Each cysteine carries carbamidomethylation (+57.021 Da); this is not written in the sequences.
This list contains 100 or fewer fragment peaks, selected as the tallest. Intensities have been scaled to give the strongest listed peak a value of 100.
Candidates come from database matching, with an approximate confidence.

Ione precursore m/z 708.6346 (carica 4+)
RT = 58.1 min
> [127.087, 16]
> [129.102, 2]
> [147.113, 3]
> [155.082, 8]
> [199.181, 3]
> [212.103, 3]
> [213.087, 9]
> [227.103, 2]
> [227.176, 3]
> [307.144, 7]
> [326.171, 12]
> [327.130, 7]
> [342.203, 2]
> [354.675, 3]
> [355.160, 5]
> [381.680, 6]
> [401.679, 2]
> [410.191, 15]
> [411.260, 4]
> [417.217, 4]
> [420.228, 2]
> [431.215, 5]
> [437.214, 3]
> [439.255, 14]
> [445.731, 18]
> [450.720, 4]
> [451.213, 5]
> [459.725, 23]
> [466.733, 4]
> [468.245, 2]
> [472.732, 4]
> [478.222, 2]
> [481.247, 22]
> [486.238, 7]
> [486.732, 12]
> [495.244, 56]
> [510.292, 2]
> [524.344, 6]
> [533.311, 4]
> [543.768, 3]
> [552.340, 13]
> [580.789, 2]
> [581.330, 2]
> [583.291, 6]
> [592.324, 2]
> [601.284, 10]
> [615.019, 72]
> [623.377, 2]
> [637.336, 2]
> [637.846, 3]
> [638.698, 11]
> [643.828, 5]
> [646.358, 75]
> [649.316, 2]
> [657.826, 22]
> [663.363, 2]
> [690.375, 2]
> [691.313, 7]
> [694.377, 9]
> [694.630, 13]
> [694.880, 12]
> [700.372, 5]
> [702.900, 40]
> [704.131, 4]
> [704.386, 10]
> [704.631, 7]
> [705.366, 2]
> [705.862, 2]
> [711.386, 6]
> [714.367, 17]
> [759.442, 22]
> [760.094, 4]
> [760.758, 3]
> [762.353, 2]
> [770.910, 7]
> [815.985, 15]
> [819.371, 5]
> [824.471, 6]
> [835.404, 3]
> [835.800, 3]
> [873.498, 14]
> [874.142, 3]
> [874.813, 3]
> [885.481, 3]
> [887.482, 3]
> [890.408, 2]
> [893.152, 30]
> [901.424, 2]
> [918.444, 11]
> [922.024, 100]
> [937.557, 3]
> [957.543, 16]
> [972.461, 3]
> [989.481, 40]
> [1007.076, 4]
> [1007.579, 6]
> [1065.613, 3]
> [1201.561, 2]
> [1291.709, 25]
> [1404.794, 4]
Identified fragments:
mz,ion
147.113,y1
307.144,y2
420.228,y3
583.291,y4
711.386,y5
824.471,y6
937.557,y7
1065.613,y8
533.311,y8²⁺
1291.709,y10
646.358,y10²⁺
1404.794,y11
702.900,y11²⁺
759.442,y12²⁺
815.985,y13²⁺
873.498,y14²⁺
922.024,y15²⁺
615.019,y15³⁺
957.543,y16²⁺
638.698,y16³⁺
1007.076,y17²⁺
760.094,y19³⁺
835.800,y21³⁺
874.142,y22³⁺
893.152,y23³⁺
694.377,y24⁴⁺
155.082,b2
212.103,b3
327.130,b4
691.313,b7
819.371,b8
410.191,b8²⁺
918.444,b9
459.725,b9²⁺
989.481,b10
495.244,b10²⁺
543.768,b11²⁺
1201.561,b12
601.284,b12²⁺
657.826,b13²⁺
714.367,b14²⁺
770.910,b15²⁺
129.102,y1-H2O
637.846,y10-NH3²⁺
401.679,b8-NH3²⁺
901.424,b9-NH3
450.720,b9-H2O²⁺
451.213,b9-NH3²⁺
972.461,b10-NH3
486.238,b10-H2O²⁺
486.732,b10-NH3²⁺
649.316,b13-NH3²⁺
705.366,b14-H2O²⁺
705.862,b14-NH3²⁺
127.087,a2
704.131,p-H2O⁴⁺
199.181,internal LL-CO
213.087,internal PD
227.103,internal PE
227.176,internal LL
326.171,internal PDL
342.203,internal DLL
355.160,internal PEQ
439.255,internal PDLL
468.245,internal LPEQ
552.340,internal PDLLL
581.330,internal PEQII
694.630,y24⁴⁺ M+1
694.880,y24⁴⁺ M+2
704.386,p-H2O⁴⁺ M+1
704.631,p-H2O⁴⁺ M+2
1007.579,y17²⁺ M+1
Peptide matches:
1. GPGDNLHQVAPDLLLPEQIIKYLCK (prob. 0.99)
Measured neutral mass: 2830.509 Da
Order not shown by the fragments: N5-L6, P16-E17

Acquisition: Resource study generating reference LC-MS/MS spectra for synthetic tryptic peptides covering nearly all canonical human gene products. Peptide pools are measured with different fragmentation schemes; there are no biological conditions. The sample: run type: standard. Fragmentation technique: HCD. The peptides are synthetic standards.